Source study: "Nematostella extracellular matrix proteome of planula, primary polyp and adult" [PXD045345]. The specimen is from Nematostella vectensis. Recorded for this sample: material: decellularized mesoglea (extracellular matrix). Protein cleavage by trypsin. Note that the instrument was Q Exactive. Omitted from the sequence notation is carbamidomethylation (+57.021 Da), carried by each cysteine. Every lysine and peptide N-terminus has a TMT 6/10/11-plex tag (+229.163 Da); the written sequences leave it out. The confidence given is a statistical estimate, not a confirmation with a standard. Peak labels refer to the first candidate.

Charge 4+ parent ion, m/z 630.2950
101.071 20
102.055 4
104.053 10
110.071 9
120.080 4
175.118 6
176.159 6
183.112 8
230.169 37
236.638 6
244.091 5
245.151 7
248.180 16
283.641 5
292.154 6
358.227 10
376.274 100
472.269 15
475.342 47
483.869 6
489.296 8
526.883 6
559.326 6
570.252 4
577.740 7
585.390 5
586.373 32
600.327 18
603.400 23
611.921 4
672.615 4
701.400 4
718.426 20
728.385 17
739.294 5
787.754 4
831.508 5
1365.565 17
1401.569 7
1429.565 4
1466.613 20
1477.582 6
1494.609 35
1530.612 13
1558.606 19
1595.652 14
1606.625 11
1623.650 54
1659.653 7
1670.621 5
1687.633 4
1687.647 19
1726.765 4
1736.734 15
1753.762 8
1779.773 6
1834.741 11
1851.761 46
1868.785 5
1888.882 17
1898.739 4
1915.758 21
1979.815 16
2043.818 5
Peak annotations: y(1) at 376.274 | y(2) at 475.342 | y(3) at 603.400 | y(4) at 718.426 | y(5) at 831.508 | b(1) at 358.227 | b(2) at 472.269 | b(3) at 600.327 | b(4) at 728.385 | b(9) at 1429.565 | b(10) at 1558.606 | b(11) at 1687.647 | b(13) at 1915.758 | b(14) at 2043.818 | y(3)-H2O at 585.390 | y(3)-NH3 at 586.373 | y(4)-NH3 at 701.400 | y(12)-CH4SO at 1726.765 | b(9)-CH4SO at 1365.565 | b(10)-CH4SO at 1494.609 | b(11)-CH4SO at 1623.650 | b(11)-NH3 at 1670.621 | b(12)-CH4SO at 1736.734 | b(13)-CH4SO at 1851.761 | b(13)-NH3 at 1898.739 | b(14)-CH4SO at 1979.815 | a(9) at 1401.569 | a(10) at 1530.612 | a(11) at 1659.653 | DQ internal at 244.091 | imm Q at 101.071 | imm E at 102.055 | imm M at 104.053 | tag ion at 230.169
Best hit: QNQQMQEM(ox)QEELDQVK and a calcium ion in place of two protons (+37.947 Da), position not fixed by the fragments
Match confidence: 75%
Alternatives: QNQQM(ox)QEMQEELDQVK plus a calcium ion in place of two protons (+37.947 Da), site not determined - 15%
These differ only in where the modification sits.
Source protein: Myosin motor domain-containing protein (NEMVEDRAFT_v1g60683, A7RUF8) | Position in protein: 478-493 | Precursor neutral mass: 2517.151 Da